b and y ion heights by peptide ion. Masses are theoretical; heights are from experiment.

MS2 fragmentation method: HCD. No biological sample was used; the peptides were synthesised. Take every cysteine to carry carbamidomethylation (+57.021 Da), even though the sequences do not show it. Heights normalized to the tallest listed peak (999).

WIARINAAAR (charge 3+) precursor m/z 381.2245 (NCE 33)
175.119 220 y1
246.156 80 y2
300.171 20 b2
317.193 80 y3
377.722 50 b6^2+
386.233 50 y7^2+
388.230 70 y4
413.240 30 b7^2+
421.751 679 y8^2+
478.293 999 y9^2+
502.273 120 y5
615.357 110 y6
640.393 30 b5
754.436 40 b6
825.473 50 b7

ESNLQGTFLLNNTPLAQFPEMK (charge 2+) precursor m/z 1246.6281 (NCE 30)
278.153 210 y2
331.125 250 b3
444.209 190 b4
504.249 999 y4
572.267 80 b5
651.317 480 y5
779.376 200 y6
850.413 260 y7
1060.550 719 y9
1161.597 90 y10
1275.640 90 y11
1389.683 290 y12
1502.767 180 y13
1615.851 70 y14

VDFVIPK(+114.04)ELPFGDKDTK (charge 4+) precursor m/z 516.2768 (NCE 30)
147.113 50 y1
215.103 200 b2
246.145 10 y4^2+
248.160 450 y2
332.169 20 y6^2+
362.171 549 b3
454.230 200 y8^2+
461.239 180 b4
491.282 50 y4
496.928 549 y12^3+
510.772 40 y9^2+
534.623 80 y13^3+
574.324 30 b5
575.293 40 y10^2+
606.309 20 y5
616.668 10 y15^3+
663.331 150 y6
696.362 60 y11^2+
744.888 999 y12^2+
801.430 260 y13^2+
810.399 70 y7
850.965 40 y14^2+
907.452 140 y8
1020.536 20 y9
1149.579 20 y10

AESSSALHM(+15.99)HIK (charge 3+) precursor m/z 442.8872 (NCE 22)
147.113 10 y1
201.087 190 b2
476.755 30 y8^2+
520.271 60 y9^2+
563.787 999 y10^2+
628.309 130 y11^2+
681.350 20 y5

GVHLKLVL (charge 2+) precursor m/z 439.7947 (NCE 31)
132.102 699 y1
157.097 170 b2
231.170 300 y2
268.171 110 b5^2+
294.156 999 b3
324.713 220 b6^2+
361.750 949 y6^2+
374.247 210 b7^2+
407.240 589 b4
472.349 220 y4
535.335 450 b5
585.433 200 y5
648.419 739 b6
722.492 200 y6
747.488 230 b7

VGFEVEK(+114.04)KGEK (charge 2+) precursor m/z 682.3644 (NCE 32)
147.113 200 y1
157.097 80 b2
276.155 20 y2
304.166 220 b3
333.177 280 y3
433.208 320 b4
461.272 290 y4
466.264 180 y7^2+
530.785 250 y8^2+
532.277 30 b5
604.320 559 y9^2+
632.830 999 y10^2+
661.319 40 b6
703.410 370 y5
832.452 679 y6
903.457 70 b7
931.521 769 y7
1031.552 20 b8
1060.563 500 y8
1088.573 50 b9
1207.632 120 y9
1217.616 100 b10
1264.653 150 y10

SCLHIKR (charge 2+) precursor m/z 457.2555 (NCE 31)
175.119 500 y1
248.070 619 b2
277.182 390 y4^2+
303.214 290 y2
333.724 300 y5^2+
361.154 50 b3
413.739 360 y6^2+
416.298 539 y3
498.213 260 b4
553.357 999 y4
611.297 90 b5
666.441 749 y5
739.392 40 b6
826.472 30 y6

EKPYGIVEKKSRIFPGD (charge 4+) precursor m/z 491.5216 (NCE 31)
134.045 999 y1
191.066 134 y2
258.145 49 b2
288.119 487 y3
425.907 49 y11^3+
460.253 37 y8^2+
524.301 134 y9^2+
559.323 134 b14^3+
569.314 500 y15^3+
575.282 134 b5
588.822 110 y10^2+
610.681 110 b16^3+
630.353 61 b11^2+
638.356 536 y11^2+
688.366 97 b6
694.898 49 y12^2+
723.409 195 y13^2+
787.435 901 b7
791.405 49 y7
804.941 122 y14^2+
919.500 73 y8
1047.595 37 y9